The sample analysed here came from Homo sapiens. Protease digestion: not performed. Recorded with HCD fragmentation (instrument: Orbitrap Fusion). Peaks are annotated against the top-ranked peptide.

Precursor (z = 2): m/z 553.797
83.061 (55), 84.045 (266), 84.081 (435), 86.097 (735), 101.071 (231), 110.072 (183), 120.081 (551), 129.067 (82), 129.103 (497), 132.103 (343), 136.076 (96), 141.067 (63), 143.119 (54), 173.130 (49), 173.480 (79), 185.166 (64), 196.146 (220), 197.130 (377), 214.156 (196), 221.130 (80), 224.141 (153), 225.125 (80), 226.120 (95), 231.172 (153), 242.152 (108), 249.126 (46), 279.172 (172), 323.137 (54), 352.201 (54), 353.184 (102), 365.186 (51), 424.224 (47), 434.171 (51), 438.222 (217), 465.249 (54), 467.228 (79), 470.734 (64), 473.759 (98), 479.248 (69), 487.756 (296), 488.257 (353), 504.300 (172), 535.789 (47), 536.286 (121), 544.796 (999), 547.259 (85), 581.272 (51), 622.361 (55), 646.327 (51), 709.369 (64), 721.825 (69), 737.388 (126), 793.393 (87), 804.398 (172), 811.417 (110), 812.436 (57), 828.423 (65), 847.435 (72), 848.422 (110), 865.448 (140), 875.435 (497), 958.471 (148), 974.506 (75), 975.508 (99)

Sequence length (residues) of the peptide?
9 amino acid residues.

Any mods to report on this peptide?
No, none to report.

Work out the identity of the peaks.
132.103 = y(1) +L | 279.172 = y(2) +F | 622.361 = y(5) +NKT | 737.388 = y(6) +D | 865.448 = y(7) +Q | 242.152 = b(2) +QL | 828.423 = b(7) | 488.257 = b(8)++ +F | 847.435 = y(7)-H2O | 848.422 = y(7)-NH3 | 424.224 = y(7)-H2O++ | 224.141 = b(2)-H2O | 225.125 = b(2)-NH3 | 352.201 = b(3)-H2O | 353.184 = b(3)-NH3 | 467.228 = b(4)-H2O | 581.272 = b(5)-H2O | 709.369 = b(6)-H2O | 958.471 = b(8)-NH3 | 479.248 = b(8)-H2O++ | 101.071 = a(1) | 214.156 = a(2) | 544.796 = precursor-H2O++ | 221.130 = int(TF-CO) | 249.126 = int(TF) | 84.045 = imm Q-NH3 | 84.081 = imm K-NH3 | 86.097 = imm L/I | 120.081 = imm F

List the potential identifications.
QLQDNKTFL
Estimated probability: 99%

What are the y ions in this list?
y1, y2, y5, y6 and y7.

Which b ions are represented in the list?
b2, b7 and b8.

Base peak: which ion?
That peak, m/z 544.796, is precursor-H2O++: the whole peptide after loss of water.